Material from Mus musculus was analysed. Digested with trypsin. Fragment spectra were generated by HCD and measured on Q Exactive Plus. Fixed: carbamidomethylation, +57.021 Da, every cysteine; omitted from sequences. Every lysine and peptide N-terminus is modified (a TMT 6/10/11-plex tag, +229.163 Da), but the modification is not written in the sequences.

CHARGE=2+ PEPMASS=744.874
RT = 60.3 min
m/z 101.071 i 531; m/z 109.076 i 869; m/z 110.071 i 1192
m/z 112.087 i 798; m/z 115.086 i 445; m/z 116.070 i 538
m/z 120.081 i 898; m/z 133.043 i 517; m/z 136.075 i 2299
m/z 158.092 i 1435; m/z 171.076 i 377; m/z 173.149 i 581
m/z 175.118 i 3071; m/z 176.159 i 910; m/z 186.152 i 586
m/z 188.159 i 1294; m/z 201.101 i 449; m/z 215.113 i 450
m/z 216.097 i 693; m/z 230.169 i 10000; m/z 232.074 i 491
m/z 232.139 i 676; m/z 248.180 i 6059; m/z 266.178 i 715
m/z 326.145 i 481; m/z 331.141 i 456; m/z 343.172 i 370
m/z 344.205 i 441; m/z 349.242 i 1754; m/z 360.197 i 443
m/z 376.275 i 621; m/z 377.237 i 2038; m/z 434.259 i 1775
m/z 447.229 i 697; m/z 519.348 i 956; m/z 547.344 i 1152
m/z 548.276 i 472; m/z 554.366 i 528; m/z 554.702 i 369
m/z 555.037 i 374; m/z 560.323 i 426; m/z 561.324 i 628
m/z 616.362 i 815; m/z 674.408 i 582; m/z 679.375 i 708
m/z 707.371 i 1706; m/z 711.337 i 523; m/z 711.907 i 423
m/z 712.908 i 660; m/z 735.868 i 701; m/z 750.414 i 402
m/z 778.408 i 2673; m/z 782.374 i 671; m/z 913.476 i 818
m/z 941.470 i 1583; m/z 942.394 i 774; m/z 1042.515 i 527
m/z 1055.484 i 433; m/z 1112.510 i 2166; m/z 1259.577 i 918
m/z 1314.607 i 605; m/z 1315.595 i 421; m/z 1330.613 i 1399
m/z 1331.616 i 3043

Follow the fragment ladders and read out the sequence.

The precursor sits at m/z 744.874 with charge 2+, so the neutral mass is 1487.733 Da.

In the y series, reading runs from the C-terminus and begins at water plus a proton (19.018):
y1 175.118: +156.100 = R
y2 232.139: +57.021 = G
y3 360.197: +128.058 = Q
y4 447.229: +87.032 = S
y5 548.276: +101.047 = T
y6 711.337: +163.061 = Y
y7 782.374: +71.037 = A
y9 1055.484: +273.110 = possibly C(+57.02) + L/I, or S + W (order not shown)
y10 1112.510: +57.026 = G
Remaining mass between the last y ion and MH+: 376.23 = F with the terminal +229.16

b series, read from the N-terminus, starting from a proton (1.007):
b1 377.237: +376.230 = F with the terminal +229.16
b2 434.259: +57.022 = G
b3 547.344: +113.085 = L/I
b4 707.371: +160.027 = C(+57.02)
b5 778.408: +71.037 = A
b6 941.470: +163.062 = Y
b7 1042.515: +101.045 = T

The matched peptide is FGLCAYTSQGR, calculated mass 1487.739 Da. The mass differences alone cannot distinguish L from I.

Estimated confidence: 0.99
Fragment annotation: y1 +R 175.118, y2 +G 232.139, y3 +Q 360.197, y4 +S 447.229, y5 +T 548.276, y6 +Y 711.337, y7 +A 782.374, y9 +LC 1055.484, y10 +G 1112.510, b1 +F 377.237, b2 +G 434.259, b3 +L 547.344, b4 +C 707.371, b5 +A 778.408, b6 +Y 941.470, b7 +T 1042.515, y1-NH3 158.092, y2-NH3 215.113, y3-NH3 343.172, a1 349.242, a3 519.348, a4 679.375, a5 750.414, a6 913.476, precursor-H2O^2 735.868, SQ internal 216.097, CA internal 232.074, GLC internal 331.141, immonium Q 101.071, immonium R-NH3 112.087, immonium F 120.081, immonium C(cam) 133.043, immonium Y 136.075, tag ion 230.169